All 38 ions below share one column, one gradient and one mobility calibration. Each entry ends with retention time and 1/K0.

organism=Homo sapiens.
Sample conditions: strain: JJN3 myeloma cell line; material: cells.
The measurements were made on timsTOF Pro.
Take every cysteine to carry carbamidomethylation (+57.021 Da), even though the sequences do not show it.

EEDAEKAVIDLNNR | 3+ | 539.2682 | 56.7 min | 0.806
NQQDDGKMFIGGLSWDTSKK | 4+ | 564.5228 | 75.5 min | 0.855
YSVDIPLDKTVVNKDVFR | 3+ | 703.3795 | 84.9 min | 0.956
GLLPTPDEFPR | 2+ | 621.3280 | 86.7 min | 0.890
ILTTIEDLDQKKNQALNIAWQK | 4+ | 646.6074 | 88.2 min | 0.899
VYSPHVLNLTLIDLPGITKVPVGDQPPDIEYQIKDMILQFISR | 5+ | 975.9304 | 118.6 min | 1.154
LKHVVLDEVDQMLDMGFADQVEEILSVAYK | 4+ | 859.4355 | 118.6 min | 0.990
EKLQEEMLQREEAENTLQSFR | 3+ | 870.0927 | 77.1 min | 0.942
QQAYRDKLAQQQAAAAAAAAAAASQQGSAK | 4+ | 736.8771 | 67.3 min | 0.973
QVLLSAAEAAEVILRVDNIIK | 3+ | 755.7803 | 113.9 min | 1.044
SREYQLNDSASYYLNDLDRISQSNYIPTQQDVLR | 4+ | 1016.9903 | 100.4 min | 1.097
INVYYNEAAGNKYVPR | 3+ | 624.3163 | 62.4 min | 0.909
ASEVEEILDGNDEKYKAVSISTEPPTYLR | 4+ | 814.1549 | 92.7 min | 1.029
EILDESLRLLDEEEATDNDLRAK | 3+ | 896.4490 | 96.3 min | 0.991
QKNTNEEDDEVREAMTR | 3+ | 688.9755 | 41.2 min | 0.892
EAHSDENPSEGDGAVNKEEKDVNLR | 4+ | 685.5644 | 42.9 min | 0.925
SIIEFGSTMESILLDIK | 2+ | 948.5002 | 116.1 min | 1.157
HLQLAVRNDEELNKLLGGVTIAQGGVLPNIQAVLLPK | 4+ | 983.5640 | 109.4 min | 1.066
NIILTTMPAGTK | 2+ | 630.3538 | 67.1 min | 0.897
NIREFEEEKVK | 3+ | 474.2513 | 38.3 min | 0.755
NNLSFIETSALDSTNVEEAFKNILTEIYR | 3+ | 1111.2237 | 118.7 min | 1.130
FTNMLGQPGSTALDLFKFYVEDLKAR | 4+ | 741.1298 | 112.1 min | 0.961
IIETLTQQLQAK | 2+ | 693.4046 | 70.3 min | 0.991
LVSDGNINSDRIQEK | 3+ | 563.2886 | 43.6 min | 0.796
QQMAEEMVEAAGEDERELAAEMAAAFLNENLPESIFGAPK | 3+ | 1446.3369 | 118.8 min | 1.251
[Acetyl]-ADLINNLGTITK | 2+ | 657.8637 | 93.8 min | 0.942
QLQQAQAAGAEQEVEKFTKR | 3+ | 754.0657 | 66.1 min | 0.954
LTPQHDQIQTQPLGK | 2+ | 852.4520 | 44.1 min | 1.049
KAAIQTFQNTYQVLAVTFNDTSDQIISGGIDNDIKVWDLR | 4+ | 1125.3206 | 115.1 min | 1.133
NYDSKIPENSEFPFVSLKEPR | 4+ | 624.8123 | 84.2 min | 0.898
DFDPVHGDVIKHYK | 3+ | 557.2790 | 53.4 min | 0.795
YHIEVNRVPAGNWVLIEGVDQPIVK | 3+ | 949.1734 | 94.8 min | 1.027
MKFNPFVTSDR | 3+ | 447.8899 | 63.9 min | 0.753
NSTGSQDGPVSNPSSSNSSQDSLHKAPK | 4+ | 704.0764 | 36.2 min | 0.875
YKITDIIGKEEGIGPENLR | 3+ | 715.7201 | 86.2 min | 0.872
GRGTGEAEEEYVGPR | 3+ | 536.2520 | 38.5 min | 0.788
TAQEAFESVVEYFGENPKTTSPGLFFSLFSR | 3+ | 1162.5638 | 116.5 min | 1.147
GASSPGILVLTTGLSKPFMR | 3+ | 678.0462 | 98.8 min | 0.911